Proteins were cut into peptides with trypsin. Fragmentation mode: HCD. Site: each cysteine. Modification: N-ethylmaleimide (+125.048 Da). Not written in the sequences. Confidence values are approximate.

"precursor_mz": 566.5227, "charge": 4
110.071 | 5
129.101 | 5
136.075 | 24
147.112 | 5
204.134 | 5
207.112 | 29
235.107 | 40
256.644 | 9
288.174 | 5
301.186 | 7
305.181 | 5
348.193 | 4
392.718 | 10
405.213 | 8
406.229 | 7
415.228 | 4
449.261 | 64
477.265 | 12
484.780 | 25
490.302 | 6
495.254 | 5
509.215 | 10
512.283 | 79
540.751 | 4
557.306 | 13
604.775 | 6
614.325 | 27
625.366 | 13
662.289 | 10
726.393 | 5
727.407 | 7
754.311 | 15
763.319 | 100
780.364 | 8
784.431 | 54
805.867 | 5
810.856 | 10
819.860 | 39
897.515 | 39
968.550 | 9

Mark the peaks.
- 147.112: y1 +K
- 301.186: y3 +GP
- 415.228: y4 +N
- 512.283: y5 +P
- 256.644: y5^2+
- 625.366: y6 +L
- 780.364: b6
- 540.751: b8^2+ +HY
- 604.775: b9^2+ +Q
- 662.289: b10^2+ +D
- 763.319: b12^2+ +SD
- 509.215: b12^3+
- 819.860: b13^2+ +L
- 129.101: y1-H2O
- 495.254: y5-NH3
- 754.311: b12-H2O^2+
- 810.856: b13-H2O^2+
- 110.071: imm(H)
- 136.075: imm(Y)

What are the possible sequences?
EREEVHHYQDSDLLPNGPK - 99%
Likely co-fragmented peptide: YALGLHATTGK/2 at m/z 566.31, with y2 204.134, b2 235.107, y3 305.181, b3 348.193, b4 405.213, y4 406.229, y5 477.265, y6 614.325, b7 726.393, y7 727.407, y8 784.431, y9 897.515, y10 968.550